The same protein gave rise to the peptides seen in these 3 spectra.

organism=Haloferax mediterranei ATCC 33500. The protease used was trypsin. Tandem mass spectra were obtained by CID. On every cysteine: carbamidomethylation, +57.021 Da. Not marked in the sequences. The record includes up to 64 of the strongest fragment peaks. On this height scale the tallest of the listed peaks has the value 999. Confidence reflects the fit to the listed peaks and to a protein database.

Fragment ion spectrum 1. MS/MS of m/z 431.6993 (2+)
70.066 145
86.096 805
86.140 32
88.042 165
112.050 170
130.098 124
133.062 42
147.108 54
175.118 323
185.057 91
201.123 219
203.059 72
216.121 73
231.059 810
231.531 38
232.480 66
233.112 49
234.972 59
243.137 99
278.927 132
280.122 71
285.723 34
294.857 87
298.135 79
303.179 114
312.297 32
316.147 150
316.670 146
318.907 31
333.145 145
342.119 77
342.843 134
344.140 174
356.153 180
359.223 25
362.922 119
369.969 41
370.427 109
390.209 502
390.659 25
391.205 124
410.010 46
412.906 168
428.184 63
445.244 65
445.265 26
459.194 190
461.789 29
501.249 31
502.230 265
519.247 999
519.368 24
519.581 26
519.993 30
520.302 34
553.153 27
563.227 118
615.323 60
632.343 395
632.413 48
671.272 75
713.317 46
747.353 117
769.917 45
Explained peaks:
  175.118 y(1)
  303.179 y(2)
  390.209 y(3)
  519.247 y(4)
  632.343 y(5)
  316.670 y(5)++
  747.353 y(6)
  231.059 b(2)
  344.140 b(3)
  501.249 y(4)-H2O
  502.230 y(4)-NH3
  316.147 a(3)
  86.096 imm L/I
Proposed peptides:
1. DDLESQR (almost certain)

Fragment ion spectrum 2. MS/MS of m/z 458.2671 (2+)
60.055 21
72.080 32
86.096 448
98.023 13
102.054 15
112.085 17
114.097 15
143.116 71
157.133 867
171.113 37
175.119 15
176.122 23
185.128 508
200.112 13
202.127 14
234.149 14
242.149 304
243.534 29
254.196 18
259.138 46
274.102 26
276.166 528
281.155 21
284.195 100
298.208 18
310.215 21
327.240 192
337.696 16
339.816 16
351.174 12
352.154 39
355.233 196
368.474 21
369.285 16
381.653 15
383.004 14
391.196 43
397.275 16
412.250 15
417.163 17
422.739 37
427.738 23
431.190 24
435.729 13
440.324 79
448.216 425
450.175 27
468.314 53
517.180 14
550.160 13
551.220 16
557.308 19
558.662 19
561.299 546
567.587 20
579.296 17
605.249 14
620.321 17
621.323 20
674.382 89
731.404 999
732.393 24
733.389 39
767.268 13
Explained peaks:
  175.119 y(1)
  276.166 y(2)
  391.196 y(3)
  448.216 y(4)
  561.299 y(5)
  281.155 y(5)++
  674.382 y(6)
  337.696 y(6)++
  731.404 y(7)
  185.128 b(2)
  242.149 b(3)
  355.233 b(4)
  468.314 b(5)
  259.138 y(2)-NH3
  431.190 y(4)-NH3
  157.133 a(2)
  327.240 a(4)
  440.324 a(5)
  171.113 int(LG)
  274.102 int(GDT)
  284.195 int(LGL)
  86.096 imm L/I
  112.085 imm R-NH3
Proposed peptides:
1. ALGLLGDTR (almost certain)

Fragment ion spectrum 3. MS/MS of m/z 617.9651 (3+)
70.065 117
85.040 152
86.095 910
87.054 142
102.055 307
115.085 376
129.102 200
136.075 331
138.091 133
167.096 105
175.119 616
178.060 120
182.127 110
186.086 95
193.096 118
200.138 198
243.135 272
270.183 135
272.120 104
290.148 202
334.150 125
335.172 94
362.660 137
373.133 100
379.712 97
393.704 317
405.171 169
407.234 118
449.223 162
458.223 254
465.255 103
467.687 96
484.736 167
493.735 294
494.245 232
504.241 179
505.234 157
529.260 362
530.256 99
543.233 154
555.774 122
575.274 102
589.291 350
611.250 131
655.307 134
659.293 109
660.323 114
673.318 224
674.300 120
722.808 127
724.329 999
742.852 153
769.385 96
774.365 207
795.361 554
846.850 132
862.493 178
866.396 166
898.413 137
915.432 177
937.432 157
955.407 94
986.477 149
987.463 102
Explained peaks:
  175.119 y(1)
  290.148 y(2)
  405.171 y(3)
  504.241 y(4)
  334.150 y(5)++
  724.329 y(6)
  362.660 y(6)++
  795.361 y(7)
  866.396 y(8)
  937.432 y(9)
  575.274 y(17)+++
  673.318 b(7)
  915.432 b(9)
  986.477 b(10)
  660.323 y(13)-H2O++
  655.307 b(7)-H2O
  769.385 b(8)-NH3
  898.413 b(9)-NH3
  200.138 a(2)
  243.135 int(LE)
  86.095 imm L/I
  102.055 imm E
  136.075 imm Y
Proposed peptides:
1. QVGTESALEAAAGYVDDR (almost certain)

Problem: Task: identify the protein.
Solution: HEAT repeat domain-containing protein (HFX_1018, I3R3C6).

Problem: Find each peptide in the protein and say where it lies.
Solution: DDLESQR (79-85), ALGLLGDTR (342-350), QVGTESALEAAAGYVDDR (377-394).

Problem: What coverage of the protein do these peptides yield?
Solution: That is 34 of 420 residues, so 8%.